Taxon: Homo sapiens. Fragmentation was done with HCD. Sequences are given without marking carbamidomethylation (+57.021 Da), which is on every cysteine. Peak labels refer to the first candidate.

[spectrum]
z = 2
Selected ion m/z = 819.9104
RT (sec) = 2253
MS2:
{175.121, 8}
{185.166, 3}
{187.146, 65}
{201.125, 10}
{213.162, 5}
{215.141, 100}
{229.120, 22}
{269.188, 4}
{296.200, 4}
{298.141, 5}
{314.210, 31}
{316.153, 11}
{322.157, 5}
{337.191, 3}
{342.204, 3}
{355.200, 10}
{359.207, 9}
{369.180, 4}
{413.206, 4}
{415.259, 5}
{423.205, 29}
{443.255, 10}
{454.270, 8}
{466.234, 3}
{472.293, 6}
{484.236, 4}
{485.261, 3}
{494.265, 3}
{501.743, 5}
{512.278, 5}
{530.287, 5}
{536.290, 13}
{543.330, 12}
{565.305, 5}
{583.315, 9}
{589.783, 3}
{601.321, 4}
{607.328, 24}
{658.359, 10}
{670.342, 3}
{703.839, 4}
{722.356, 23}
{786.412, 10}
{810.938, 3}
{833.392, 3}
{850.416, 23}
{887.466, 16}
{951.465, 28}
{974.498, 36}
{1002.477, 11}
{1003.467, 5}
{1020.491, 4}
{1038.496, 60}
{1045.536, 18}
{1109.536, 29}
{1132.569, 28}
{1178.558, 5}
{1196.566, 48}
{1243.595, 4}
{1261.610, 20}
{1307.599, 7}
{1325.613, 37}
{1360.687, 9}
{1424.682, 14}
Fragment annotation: 175.121 is y1 +R, 322.157 is y2 +M[+15.9949], 423.205 is y3 +T, 536.290 is y4 +L, 607.328 is y5 +A, 722.356 is y6 +D, 850.416 is y7 +Q, 951.465 is y8 +T, 1038.496 is y9 +S, 1109.536 is y10 +A, 1196.566 is y11 +S, 1325.613 is y12 +E, 1424.682 is y13 +V, 215.141 is b2 +TL, 314.210 is b3 +V, 443.255 is b4 +E, 530.287 is b5 +S, 601.321 is b6 +A, 359.207 is y3-64, 472.293 is y4-64, 543.330 is y5-64, 658.359 is y6-64, 786.412 is y7-64, 833.392 is y7-17, 887.466 is y8-64, 974.498 is y9-64, 1020.491 is y9-18, 1045.536 is y10-64, 1132.569 is y11-64, 1178.558 is y11-18, 589.783 is y11-18(2+), 1261.610 is y12-64, 1307.599 is y12-18, 1360.687 is y13-64, 703.839 is y13-18(2+), 296.200 is b3-18, 512.278 is b5-18, 583.315 is b6-18, 670.342 is b7-18, 187.146 is a2, 415.259 is a4, 185.166 is internal-LV-28, 201.125 is internal-VE-28, 213.162 is internal-LV, 229.120 is internal-VE, 298.141 is internal-VES-18, 316.153 is internal-VES, 342.204 is internal-LVE
Assignment: TLVESASTQDALTM[+15.9949]R (0.99)
Modified residues: oxidation on M14
Calculated monoisotopic mass: 1637.7931 Da
Precursor mass error: +8.0 ppm
Intensity explained: 91%
Precursor neutral mass: 1637.806 Da
Order taken from the database: T1-L2